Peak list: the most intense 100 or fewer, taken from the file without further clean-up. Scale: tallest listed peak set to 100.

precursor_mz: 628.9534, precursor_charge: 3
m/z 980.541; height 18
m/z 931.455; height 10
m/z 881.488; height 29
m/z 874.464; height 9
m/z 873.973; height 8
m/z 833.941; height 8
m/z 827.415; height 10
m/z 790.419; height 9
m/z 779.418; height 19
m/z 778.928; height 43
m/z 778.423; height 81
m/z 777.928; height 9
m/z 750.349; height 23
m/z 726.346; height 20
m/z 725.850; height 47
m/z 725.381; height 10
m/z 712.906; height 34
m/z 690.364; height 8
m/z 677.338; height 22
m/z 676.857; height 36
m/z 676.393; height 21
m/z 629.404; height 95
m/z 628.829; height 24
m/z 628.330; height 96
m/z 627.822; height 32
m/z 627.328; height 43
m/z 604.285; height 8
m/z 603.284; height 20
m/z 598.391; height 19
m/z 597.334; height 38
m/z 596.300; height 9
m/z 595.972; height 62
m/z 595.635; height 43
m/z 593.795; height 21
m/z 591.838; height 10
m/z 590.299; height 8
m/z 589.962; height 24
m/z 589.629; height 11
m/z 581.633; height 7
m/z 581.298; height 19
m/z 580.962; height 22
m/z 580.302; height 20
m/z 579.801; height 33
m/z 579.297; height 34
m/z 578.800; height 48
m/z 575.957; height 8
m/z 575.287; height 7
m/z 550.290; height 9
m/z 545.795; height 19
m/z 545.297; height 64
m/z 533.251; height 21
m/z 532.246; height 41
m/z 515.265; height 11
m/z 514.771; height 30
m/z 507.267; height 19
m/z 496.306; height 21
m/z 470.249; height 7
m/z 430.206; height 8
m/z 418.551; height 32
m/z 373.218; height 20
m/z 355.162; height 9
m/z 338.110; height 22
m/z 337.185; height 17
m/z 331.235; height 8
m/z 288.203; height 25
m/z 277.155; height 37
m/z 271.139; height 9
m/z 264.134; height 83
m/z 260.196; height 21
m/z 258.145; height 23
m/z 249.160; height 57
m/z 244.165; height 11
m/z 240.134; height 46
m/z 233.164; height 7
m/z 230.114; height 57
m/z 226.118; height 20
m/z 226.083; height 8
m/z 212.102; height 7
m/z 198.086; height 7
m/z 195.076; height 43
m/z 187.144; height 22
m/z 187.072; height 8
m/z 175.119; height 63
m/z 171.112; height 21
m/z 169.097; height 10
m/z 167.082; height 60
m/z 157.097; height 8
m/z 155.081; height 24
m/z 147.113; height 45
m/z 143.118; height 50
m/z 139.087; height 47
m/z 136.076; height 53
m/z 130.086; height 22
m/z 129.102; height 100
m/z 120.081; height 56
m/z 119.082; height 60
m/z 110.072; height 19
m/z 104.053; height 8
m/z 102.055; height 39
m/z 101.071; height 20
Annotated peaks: 147.113 = y1, 260.196 = y2, 331.235 = y3, 598.391 = y6, 545.297 = y10²⁺, 725.850 = y13²⁺, 171.112 = b2, 338.110 = b3, 129.102 = y1-H2O, 130.086 = y1-NH3, 496.306 = y10-H3PO4²⁺, 676.857 = y13-H3PO4²⁺, 725.381 = y14-H3PO4²⁺, 240.134 = b3-H3PO4, 337.185 = b4-H3PO4, 143.118 = a2, 545.795 = y10²⁺ 13C, 726.346 = y13²⁺ 13C
Best hit: AVS[Phospho]PPPS[Phospho]PRAS[Phospho]PVAALK
Certainty: confident, 98%
PTMs: phosphorylation on S3, phosphorylation on S7 and phosphorylation on S11
Theoretical neutral mass: 1883.8349 Da
Matched intensity: 21%
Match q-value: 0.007
From protein: Trinucleotide repeat-containing gene 18 protein (TNRC18, O15417)
Position in protein: 989-1005

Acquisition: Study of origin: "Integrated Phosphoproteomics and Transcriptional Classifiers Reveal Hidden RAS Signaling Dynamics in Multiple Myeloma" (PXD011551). Sample from Homo sapiens. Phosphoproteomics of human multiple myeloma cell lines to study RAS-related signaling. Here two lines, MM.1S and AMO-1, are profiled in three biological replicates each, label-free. Sample conditions: health: multiple myeloma; strain: MM.1S; extract: phosphopeptide enrichment (Fe3+-IMAC). Enzyme used for proteolysis: trypsin. How were the spectra acquired? On Q Exactive Plus, using HCD.